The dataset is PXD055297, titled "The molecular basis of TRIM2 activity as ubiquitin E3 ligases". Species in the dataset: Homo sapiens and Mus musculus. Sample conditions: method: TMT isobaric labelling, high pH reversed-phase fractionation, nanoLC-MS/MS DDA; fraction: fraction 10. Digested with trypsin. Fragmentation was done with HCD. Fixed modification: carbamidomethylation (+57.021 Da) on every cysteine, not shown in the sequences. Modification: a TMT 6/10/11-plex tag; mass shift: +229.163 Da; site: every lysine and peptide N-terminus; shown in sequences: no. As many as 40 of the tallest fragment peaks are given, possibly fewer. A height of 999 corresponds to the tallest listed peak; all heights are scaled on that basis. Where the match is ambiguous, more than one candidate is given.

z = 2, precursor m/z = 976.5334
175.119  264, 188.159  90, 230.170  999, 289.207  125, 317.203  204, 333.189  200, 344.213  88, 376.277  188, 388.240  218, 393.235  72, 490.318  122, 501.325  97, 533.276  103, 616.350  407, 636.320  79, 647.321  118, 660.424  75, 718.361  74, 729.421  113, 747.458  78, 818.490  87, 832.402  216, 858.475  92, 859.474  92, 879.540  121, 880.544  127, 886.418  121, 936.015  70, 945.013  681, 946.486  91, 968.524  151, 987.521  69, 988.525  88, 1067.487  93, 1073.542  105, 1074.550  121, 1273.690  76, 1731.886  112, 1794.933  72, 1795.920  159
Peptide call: SSENANIQPNPGLILR - 90%
Modifications: only the fixed ones
Molecular formula: C81[13C]4H143N24[15N]O27
Theoretical neutral mass: 1951.0690 Da
Intensity explained: 40%
Cleavages seen: 7 of 15
Source protein: Mediator of RNA polymerase II transcription subunit 24 (Med24, Q99K74)
Residues: 395-410
Species: Mus musculus
Peak labels:
y1: 175.12
intact tag: 230.17
a1: 289.21
b1: 317.20
b3: 533.28
b4: 647.32
b5: 718.36
b6: 832.40
y8: 879.54
y8 13C: 880.54
b8: 1073.54
b8 13C: 1074.55